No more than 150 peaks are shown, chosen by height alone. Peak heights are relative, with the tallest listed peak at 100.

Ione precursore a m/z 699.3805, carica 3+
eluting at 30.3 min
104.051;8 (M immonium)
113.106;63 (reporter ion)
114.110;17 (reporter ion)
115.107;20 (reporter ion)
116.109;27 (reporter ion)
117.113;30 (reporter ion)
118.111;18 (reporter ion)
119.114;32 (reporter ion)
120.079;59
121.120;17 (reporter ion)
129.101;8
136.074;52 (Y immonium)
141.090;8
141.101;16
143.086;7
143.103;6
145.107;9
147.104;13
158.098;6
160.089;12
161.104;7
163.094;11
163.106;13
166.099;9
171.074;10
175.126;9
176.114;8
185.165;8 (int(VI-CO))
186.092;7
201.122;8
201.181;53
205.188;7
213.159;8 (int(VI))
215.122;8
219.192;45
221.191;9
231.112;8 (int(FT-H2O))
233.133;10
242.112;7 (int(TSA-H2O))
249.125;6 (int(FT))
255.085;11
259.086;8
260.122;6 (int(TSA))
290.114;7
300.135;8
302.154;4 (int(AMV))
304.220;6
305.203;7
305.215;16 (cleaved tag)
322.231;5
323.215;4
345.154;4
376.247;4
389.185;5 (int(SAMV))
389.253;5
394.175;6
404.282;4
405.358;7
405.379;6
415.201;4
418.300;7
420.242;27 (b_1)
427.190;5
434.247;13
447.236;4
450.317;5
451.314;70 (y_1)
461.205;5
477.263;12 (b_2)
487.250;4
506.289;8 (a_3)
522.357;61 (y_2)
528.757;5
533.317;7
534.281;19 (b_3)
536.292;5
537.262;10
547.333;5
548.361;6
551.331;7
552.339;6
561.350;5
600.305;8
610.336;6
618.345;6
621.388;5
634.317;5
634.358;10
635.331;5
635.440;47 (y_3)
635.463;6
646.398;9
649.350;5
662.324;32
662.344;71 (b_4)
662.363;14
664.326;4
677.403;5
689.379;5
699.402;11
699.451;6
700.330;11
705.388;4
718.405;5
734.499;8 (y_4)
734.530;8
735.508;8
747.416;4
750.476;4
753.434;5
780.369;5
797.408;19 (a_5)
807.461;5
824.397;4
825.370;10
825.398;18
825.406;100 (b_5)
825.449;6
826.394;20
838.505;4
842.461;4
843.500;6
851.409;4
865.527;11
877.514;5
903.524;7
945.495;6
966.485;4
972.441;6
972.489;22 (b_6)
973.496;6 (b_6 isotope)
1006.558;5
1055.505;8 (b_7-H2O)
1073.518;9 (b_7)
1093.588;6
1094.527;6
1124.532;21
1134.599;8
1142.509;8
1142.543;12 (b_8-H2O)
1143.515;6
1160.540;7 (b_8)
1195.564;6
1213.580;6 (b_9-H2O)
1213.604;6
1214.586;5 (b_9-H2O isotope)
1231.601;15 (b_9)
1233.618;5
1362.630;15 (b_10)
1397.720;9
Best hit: [+304.2054]-DGGQYFTSAMVIAK[+304.2054]
Estimated probability: 0.99
Not ruled out: none found
Chemical formula: C80[13C]14H150N22[15N]2O27S; Calculated mass: 2095.1233 Da; Matched intensity: 48%; Backbone bonds with an ion: 13 of 13; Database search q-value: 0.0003; Organism: Thermococcus eurythermalis; Observed mass: 2095.120 Da

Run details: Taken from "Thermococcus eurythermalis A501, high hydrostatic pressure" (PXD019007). Species sampled: Thermococcus eurythermalis. Experimental condition: strain: A501; material: cells; medium: Thermococcales rich medium; genome: CP008887-CP008888. Enzyme: trypsin. Acquisition was done on TripleTOF 5600.